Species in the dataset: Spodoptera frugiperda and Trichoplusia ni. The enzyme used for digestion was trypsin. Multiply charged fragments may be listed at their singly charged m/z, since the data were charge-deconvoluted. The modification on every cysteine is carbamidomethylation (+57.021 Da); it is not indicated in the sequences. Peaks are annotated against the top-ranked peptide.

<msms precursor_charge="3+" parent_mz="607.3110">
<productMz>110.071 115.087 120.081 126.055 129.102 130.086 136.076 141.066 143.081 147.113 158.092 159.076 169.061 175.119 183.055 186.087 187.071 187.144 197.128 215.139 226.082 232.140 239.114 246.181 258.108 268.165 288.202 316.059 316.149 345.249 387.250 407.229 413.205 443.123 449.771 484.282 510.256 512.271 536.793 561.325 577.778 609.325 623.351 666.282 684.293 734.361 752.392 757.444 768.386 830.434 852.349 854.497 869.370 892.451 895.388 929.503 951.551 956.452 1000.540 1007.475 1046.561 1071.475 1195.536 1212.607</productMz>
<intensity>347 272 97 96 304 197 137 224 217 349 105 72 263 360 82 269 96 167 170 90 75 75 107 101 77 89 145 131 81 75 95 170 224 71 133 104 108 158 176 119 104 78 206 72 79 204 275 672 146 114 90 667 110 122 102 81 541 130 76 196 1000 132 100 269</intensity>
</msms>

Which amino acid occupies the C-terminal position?
K, lysine.

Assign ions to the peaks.
147.11 = y1; 246.18 = y2; 345.25 = y3; 561.33 = y5; 757.44 = y7; 854.50 = y8; 951.55 = y9; 186.09 = b2; 869.37 = b8; 129.10 = y1-H2O; 130.09 = y1-NH3; 169.06 = b2-NH3; 852.35 = b8-NH3; 158.09 = a2; 316.15 = VTD internal; 413.21 = PVTD internal; 510.26 = PPVTD internal; 512.27 = PVTDV internal; 609.33 = PPVTDV internal; 110.07 = H immonium

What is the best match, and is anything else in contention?
* ANSTQHTEPPPVTDVVK - very strong, 99%

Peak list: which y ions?
y1, y2, y3, y5, y7, y8 and y9.

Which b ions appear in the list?
b2 and b8.

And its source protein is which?
SFRICE_018779 (SFRICE_018779, A0A2H1W5X5, Spodoptera frugiperda), residues 244 to 260.